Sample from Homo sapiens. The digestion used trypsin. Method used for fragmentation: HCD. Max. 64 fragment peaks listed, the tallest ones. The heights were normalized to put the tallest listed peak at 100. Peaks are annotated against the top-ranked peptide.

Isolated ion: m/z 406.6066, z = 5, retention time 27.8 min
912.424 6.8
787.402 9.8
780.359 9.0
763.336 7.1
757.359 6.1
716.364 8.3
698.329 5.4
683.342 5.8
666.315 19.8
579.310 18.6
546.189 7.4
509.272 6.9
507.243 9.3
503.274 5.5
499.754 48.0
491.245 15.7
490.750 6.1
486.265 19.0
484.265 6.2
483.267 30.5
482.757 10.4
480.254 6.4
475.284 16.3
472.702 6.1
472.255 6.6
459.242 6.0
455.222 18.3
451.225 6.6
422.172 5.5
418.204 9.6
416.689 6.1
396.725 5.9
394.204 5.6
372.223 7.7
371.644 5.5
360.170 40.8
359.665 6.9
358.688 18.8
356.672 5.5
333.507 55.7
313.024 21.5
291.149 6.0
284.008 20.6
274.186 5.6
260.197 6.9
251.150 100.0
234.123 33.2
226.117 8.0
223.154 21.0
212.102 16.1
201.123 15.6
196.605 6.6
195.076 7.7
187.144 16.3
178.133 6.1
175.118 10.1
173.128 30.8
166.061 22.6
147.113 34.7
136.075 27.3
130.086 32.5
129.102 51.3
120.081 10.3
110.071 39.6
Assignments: 110.07 imm. H | 120.08 imm. F | 129.10 y1-H2O | 130.09 y1-NH3 | 147.11 y1 | 212.10 int(NP) | 223.15 a2 | 251.15 b2 | 260.20 y2 | 333.51 y9+++ | 358.69 y6++ | 394.20 y7++ | 451.23 y8++ | 455.22 int(PDKN) | 490.75 y9-H2O++ | 491.25 y9-NH3++ | 499.75 y9++ | 507.24 b9-NH3++ | 579.31 y5 | 666.32 int(PDKNPN) | 716.36 y6 | 787.40 y7
What it could be:
1. LHPDKNPNNPNAHGDFLK at M+1 (prob. 85%)
2. none of these (prob. 15%)
Modified residues: none
Molecular formula: C89H134N28O27
Calculated mass: 2026.9973 Da
Protein match: DnaJ homolog subfamily C member 10 (DNAJC10, Q8IXB1)
Residues: 62-79
Precursor neutral mass: 2027.997 Da (M+1 peak)